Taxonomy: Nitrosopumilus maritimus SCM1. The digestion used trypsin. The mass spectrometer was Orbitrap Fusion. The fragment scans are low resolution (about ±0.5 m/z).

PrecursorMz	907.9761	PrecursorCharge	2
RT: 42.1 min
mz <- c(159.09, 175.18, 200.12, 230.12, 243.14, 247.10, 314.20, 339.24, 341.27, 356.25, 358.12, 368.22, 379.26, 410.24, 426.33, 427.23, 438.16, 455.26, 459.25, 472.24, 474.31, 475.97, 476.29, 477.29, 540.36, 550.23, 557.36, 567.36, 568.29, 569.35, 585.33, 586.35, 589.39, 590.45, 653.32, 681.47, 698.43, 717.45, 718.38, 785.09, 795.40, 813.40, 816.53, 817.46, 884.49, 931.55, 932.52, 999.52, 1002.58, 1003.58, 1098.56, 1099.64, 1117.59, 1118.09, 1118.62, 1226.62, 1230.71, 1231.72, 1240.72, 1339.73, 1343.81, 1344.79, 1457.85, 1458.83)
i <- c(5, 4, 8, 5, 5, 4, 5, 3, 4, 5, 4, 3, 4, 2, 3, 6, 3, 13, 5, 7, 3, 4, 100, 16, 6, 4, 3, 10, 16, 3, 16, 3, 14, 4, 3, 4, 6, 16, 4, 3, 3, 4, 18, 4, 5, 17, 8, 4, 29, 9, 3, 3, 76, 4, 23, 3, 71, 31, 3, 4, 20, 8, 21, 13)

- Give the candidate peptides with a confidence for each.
  SAAQNLLDADVQIPGFR
Assignment confidence: near certain

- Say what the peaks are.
  b2+ (159.09), y1+ (175.18), b3+ (230.12), b4-NH3+ (341.27), b4+ (358.12), y3+ (379.26), b5-NH3+ (455.26), y4-NH3+ (459.25), b5+ (472.24), y4+ (476.29), y4+ 13C (477.29), a6+ (557.36), b6-H2O+ (567.36), b6-NH3+ (568.29), b6-NH3+ 13C (569.35), b6+ (585.33), b6+ 13C (586.35), y5+ (589.39), y5+ 13C (590.45), b7-NH3+ (681.47), b7+ (698.43), y6+ (717.45), y6+ 13C (718.38), b8-H2O+ (795.40), b8+ (813.40), y7+ (816.53), y7+ 13C (817.46), b9+ (884.49), y8+ (931.55), y8+ 13C (932.52), b10+ (999.52), y9+ (1002.58), y9+ 13C (1003.58), b11+ (1098.56), y10-H2O+ (1099.64), y10+ (1117.59), b12+ (1226.62), y11+ (1230.71), y11+ 13C (1231.72), b13+ (1339.73), y12+ (1343.81), y12+ 13C (1344.79), y13+ (1457.85), y13+ 13C (1458.83)

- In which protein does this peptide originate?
  Protein translocase subunit SecY (secY, A9A599), residues 383 to 399.